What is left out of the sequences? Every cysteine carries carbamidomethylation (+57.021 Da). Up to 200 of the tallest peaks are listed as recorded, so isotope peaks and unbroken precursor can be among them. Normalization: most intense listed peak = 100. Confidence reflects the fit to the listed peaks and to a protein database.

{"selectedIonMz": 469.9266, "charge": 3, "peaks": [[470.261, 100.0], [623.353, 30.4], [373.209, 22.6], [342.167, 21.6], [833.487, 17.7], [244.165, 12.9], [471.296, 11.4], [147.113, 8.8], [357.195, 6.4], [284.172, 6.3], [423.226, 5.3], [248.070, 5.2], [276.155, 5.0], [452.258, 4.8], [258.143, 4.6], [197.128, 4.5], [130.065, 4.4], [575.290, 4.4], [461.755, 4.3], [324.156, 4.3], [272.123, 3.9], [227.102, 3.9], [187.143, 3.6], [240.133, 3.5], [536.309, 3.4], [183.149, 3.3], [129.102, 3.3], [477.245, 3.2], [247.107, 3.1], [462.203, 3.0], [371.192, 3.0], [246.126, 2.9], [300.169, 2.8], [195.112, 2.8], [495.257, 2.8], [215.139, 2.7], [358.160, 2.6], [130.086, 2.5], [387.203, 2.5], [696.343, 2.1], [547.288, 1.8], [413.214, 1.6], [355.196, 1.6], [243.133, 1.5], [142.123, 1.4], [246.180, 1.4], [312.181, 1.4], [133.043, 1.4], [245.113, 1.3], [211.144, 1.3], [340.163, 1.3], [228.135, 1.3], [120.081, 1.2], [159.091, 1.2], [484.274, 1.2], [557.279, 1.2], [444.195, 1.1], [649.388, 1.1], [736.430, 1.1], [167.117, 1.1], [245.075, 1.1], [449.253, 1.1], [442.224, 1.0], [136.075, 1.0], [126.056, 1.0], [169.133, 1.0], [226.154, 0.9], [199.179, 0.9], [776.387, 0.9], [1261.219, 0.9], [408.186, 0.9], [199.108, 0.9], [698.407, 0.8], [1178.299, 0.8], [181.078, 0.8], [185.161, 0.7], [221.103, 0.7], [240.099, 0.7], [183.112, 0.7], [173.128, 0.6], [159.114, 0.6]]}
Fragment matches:
y1-H2O 129.102
y1-NH3 130.086
Imm-C(cam) 133.043
y1 147.113
a2 187.143
b2-H2O 197.128
b2 215.139
y2 284.172
y5++ 312.181
y3 413.214
b4-H2O 444.195
b4 462.203
int PLEH 477.245
a5 547.288
b5-H2O 557.279
b5 575.290
y5 623.353
y6 736.430
y7 833.487
Call: LTSCIPLPLEHK [0.99]
Calculated monoisotopic mass: 1406.7592 Da; Precursor mass error: -0.9 ppm; Explained intensity: 26%; Cleavages seen: 8 of 11; From protein: Glutathione synthetase (LOC113494305, A0A7E5VJC9); Position in protein: 6-17; Protein's organism: Trichoplusia ni; Observed mass: 1406.758 Da; Order not shown by the fragments: L1-T2, S3-C4, P8-L9

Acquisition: Species in the dataset: Spodoptera frugiperda and Trichoplusia ni. Sample conditions: strain: High Five; material: cells; extract: tryptic peptides, high pH reversed-phase prefractionated; method: MaxQuant Andromeda peak list, HCD FTMS. Digestion: trypsin. Multiply charged fragments may be listed at their singly charged m/z, since the data were charge-deconvoluted.